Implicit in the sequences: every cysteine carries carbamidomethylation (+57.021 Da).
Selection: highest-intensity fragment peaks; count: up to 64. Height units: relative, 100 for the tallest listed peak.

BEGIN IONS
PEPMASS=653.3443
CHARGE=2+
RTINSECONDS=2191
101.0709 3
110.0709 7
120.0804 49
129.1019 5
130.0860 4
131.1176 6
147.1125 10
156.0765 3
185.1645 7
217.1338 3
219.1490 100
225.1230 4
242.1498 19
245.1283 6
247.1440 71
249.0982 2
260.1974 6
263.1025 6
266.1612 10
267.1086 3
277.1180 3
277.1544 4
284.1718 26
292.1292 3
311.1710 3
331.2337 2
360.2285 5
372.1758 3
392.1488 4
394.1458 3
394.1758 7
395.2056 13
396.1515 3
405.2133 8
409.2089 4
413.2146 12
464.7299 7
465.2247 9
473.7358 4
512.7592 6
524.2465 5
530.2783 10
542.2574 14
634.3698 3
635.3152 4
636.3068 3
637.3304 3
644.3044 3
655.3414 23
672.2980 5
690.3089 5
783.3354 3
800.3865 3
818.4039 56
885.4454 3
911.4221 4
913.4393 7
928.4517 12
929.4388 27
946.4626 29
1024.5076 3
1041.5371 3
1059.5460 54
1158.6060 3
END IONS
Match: FVIQYLEEHK
Confidence in the match: 99%
Mods: none; Chemical formula: C62H92N14O17; Precursor error: -1.9 ppm; Share of listed intensity explained: 85%; Bonds covered: 9 of 9; Observed mass: 1304.674 Da
Fragment ions: 101.0709 is imm. Q; 110.0709 is imm. H; 120.0804 is imm. F; 129.1019 is y1-H2O; 130.0860 is y1-NH3; 147.1125 is y1; 219.1490 is a2; 242.1498 is int(IQ); 247.1440 is b2; 249.0982 is int(EH-H2O); 266.1612 is y2-H2O; 267.1086 is int(EH); 277.1544 is int(YL); 284.1718 is y2; 292.1292 is int(QY); 360.2285 is b3; 372.1758 is int(LEE); 395.2056 is y3-H2O; 396.1515 is int(EEH); 405.2133 is int(IQY); 413.2146 is y3; 464.7299 is y7-H2O²⁺; 465.2247 is y7-NH3²⁺; 473.7358 is y7²⁺; 524.2465 is y4-H2O; 530.2783 is y8²⁺; 542.2574 is y4; 637.3304 is y5-H2O; 655.3414 is y5; 800.3865 is y6-H2O; 818.4039 is y6; 928.4517 is y7-H2O; 929.4388 is y7-NH3; 946.4626 is y7; 1041.5371 is y8-H2O; 1059.5460 is y8; 1158.6060 is y9

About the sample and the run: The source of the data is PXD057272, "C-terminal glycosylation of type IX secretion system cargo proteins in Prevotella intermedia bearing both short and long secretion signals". Sample origin: Prevotella intermedia ATCC 25611 = DSM 20706. Experimental condition: strain: ATCC 25611; medium: brain-heart infusion and tryptic soy broth with hemin, vitamin K and cysteine; time: 24 h growth. Proteolytic enzyme: trypsin. Mass spectrometer: Orbitrap Fusion Lumos.